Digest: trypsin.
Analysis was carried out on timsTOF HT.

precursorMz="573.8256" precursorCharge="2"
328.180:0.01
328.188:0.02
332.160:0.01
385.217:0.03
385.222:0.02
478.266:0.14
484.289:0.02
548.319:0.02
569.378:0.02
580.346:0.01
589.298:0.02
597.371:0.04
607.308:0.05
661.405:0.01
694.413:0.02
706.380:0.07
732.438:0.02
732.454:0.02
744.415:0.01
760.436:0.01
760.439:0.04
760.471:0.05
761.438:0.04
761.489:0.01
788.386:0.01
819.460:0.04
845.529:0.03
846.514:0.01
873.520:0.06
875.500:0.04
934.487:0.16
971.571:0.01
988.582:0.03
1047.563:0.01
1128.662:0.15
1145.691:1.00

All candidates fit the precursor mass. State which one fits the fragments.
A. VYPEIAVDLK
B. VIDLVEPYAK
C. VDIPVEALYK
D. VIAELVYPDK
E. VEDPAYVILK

Option B. The b and y ion matches total 1 for A, 7 for B, 3 for C, 2 for D and 1 for E.

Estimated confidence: confident
Matched peaks: 328.188: b3, 332.160: internal PYA, 478.266: y4, 589.298: y5-H2O, 607.308: y5, 706.380: y6, 819.460: y7, 934.487: y8, 1047.563: y9